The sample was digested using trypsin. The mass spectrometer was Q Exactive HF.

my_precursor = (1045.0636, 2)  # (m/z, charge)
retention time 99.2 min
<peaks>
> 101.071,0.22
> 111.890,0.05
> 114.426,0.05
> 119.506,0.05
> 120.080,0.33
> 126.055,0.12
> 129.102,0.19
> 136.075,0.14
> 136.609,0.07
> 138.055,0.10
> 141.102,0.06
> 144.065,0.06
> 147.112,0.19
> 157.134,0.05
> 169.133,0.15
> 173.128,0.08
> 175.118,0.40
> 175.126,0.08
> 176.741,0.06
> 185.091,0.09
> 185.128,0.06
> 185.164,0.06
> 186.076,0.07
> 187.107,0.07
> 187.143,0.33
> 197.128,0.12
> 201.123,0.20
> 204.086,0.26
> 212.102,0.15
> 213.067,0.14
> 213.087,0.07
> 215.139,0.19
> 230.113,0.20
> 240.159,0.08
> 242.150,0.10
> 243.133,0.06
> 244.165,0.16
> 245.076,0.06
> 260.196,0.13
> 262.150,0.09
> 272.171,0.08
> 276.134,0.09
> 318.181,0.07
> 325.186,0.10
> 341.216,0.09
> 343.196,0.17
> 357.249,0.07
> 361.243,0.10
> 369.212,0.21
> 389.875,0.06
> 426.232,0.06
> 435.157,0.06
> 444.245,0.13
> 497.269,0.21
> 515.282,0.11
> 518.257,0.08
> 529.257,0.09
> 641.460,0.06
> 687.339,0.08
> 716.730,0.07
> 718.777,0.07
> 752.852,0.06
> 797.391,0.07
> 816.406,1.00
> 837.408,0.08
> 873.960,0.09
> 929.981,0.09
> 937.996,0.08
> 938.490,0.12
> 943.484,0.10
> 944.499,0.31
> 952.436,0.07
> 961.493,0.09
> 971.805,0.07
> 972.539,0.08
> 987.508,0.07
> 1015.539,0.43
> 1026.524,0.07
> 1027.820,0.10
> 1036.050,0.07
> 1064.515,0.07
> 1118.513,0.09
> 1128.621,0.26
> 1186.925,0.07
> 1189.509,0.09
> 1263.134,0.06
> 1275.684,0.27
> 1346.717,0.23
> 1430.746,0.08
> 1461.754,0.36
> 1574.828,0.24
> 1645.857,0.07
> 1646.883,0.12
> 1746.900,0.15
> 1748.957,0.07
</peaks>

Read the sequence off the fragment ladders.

For precursor m/z 1045.0636 and charge 2+: neutral mass 2088.113 Da.

y ladder, read from the C-terminal end, beginning with water plus a proton (19.018):
y1 147.112: +128.094 = K
y2 260.196: +113.084 = L/I
y3 361.243: +101.047 = T
y 816.406: +455.163 = an open gap
y 944.499: +128.093 = K
y 1015.539: +71.040 = A
y 1128.621: +113.082 = L/I
y 1275.684: +147.063 = F
y 1346.717: +71.033 = A
y 1461.754: +115.037 = D
y 1574.828: +113.074 = L/I
y 1645.857: +71.029 = A
y 1746.900: +101.043 = T
Whole peptide (MH+) minus the last y ion: 342.22 = an open gap

From the N-terminus, the b series, with one proton (1.007) as its origin:
b2 215.139: +214.132 = a mass that would fit L/I + T
b3 343.196: +128.057 = Q
b4 444.245: +101.049 = T
b5 515.282: +71.037 = A
b 961.493: +446.211 = an open gap

That gives [gap 214.132]QTALDAFLAK[gap 455.163]TLK; these steps do not settle the rest. Read L as L or I.

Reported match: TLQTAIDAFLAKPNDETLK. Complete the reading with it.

- TL: calculated 214.132, observed 214.132
- PNDE: calculated 455.165, observed 455.163
The peptide's calculated mass is 2088.110 Da.

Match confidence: 0.99
Peak annotations:
101.071 Imm-Q
120.080 Imm-F
129.102 y1-18
147.112 y1
157.134 internal-AI-28
185.128 internal-AI
187.143 a2
197.128 b2-18
212.102 internal-PN
215.139 b2
230.113 internal-QT
242.150 internal-LQ
245.076 internal-DE
260.196 y2
325.186 b3-18
343.196 b3
361.243 y3
426.232 b4-18
444.245 b4
497.269 b5-18
515.282 b5
797.391 b8-17
816.406 y7
873.960 y16(2+)
937.996 y17(2+)
938.490 y17(2+) M+1
943.484 b9-18
944.499 y8
961.493 b9
1015.539 y9
1036.050 p-18(2+)
1128.621 y10
1275.684 y11
1346.717 y12
1461.754 y13
1574.828 y14
1645.857 y15
1746.900 y16